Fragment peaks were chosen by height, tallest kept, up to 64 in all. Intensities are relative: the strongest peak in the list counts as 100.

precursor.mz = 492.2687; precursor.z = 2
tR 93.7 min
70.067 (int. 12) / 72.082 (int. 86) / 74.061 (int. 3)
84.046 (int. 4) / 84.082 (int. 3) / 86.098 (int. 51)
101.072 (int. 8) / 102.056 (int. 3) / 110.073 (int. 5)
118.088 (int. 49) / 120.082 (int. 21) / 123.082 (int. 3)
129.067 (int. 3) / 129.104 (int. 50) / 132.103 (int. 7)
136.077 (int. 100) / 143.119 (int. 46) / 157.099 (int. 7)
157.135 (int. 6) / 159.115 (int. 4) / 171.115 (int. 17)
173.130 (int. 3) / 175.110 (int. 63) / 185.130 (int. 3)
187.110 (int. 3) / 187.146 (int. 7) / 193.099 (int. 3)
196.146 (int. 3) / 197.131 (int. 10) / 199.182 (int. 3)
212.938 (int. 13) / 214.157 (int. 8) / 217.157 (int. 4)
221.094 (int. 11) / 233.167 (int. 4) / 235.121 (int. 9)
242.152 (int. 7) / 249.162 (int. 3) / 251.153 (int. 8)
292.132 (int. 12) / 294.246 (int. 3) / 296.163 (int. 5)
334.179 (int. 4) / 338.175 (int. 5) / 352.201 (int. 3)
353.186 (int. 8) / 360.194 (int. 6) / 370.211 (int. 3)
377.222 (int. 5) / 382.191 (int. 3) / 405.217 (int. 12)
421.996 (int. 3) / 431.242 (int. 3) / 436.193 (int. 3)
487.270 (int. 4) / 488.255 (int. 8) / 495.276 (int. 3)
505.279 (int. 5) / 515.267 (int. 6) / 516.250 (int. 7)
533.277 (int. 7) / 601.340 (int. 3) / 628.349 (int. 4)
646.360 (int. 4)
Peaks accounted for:
* 72.08 = immonium V
* 84.05 = immonium Q-17
* 86.10 = immonium L/I
* 101.07 = a1
* 118.09 = y1
* 129.07 = int. AG
* 136.08 = immonium Y
* 157.10 = y2-18
* 157.14 = int. IA-28
* 175.11 = y2
* 185.13 = int. IA
* 193.10 = int. GY-28
* 214.16 = a2
* 221.09 = int. GY
* 242.15 = b2
* 292.13 = int. AGY
* 296.16 = b3-17
* 334.18 = int. GYL
* 338.18 = y3
* 352.20 = b4-18
* 353.19 = b4-17
* 370.21 = b4
* 405.22 = int. IAGY
* 505.28 = a5
* 515.27 = b5-18
* 516.25 = b5-17
* 533.28 = b5
* 628.35 = b6-18
* 646.36 = b6
Peptide: QIAGYLYGV, firm, 99%
Monoisotopic mass: 982.5124 Da; Explained intensity: 63%; Source protein: Pre-mRNA-processing-splicing factor 8 (PRPF8, Q6P2Q9); Protein positions: 2123-2131; Taxon: Homo sapiens; Observed mass: 982.523 Da; Order taken from the database: Q1-I2, A3-G4

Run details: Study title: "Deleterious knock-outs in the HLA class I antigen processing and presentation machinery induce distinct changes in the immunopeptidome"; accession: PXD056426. Sample species: Homo sapiens. Recorded for this sample: strain: HAP1; material: cultured cells; extract: HLA class I immunopeptides (W6/32 immunoprecipitation). Digestion protocol: none (no protease). Instrument used: Q Exactive HF. Fragmentation used: HCD.